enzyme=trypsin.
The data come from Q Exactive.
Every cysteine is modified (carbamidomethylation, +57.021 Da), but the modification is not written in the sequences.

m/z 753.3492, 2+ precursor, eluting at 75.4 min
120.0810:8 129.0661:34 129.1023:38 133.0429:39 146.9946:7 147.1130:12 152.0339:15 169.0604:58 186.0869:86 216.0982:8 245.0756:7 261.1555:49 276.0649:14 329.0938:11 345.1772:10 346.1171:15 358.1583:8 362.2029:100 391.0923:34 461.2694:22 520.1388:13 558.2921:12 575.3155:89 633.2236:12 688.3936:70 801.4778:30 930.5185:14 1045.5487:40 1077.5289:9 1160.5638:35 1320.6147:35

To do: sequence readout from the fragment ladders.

Precursor record: m/z 753.3492 | charge 2+ | neutral mass 1504.684 Da.

The y ladder begins at 19.018 (water plus a proton) and is read from the C-terminus:
y1 147.1130: +128.0952 = K
y2 261.1555: +114.0425 = N
y3 362.2029: +101.0474 = T
y4 461.2694: +99.0665 = V
y5 575.3155: +114.0461 = N
y6 688.3936: +113.0781 = L/I
y7 801.4778: +113.0842 = L/I
y8 930.5185: +129.0407 = E
y9 1045.5487: +115.0302 = D
y10 1160.5638: +115.0151 = D
From the last y ion up to MH+: 345.13 = a stretch that the mass alone does not identify

The b ladder begins at 1.007 (a proton) and is read from the N-terminus:
b2 186.0869: +185.0796 = maybe A + N, or G + Q; order not shown
b3 346.1171: +160.0302 = C(+57.02)

Partial sequence: [185.0796]CDDELLNVTNK. Any L could be I.

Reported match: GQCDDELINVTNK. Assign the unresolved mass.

185.0796: GQ, 185.080 by calculation
The peptide's calculated mass is 1504.683 Da.

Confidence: very strong
Fragment ions:
mz,ion
129.1023,y1-H2O
133.0429,imm C(cam)
147.1130,y1
169.0604,b2-NH3
186.0869,b2
216.0982,internal TN
245.0756,internal DE
261.1555,y2
276.0649,internal CD
329.0938,b3-NH3
345.1772,y3-NH3
346.1171,b3
358.1583,internal DEL
362.2029,y3
391.0923,internal CDD
461.2694,y4
558.2921,y5-NH3
575.3155,y5
688.3936,y6
801.4778,y7
930.5185,y8
1045.5487,y9
1160.5638,y10
1320.6147,y11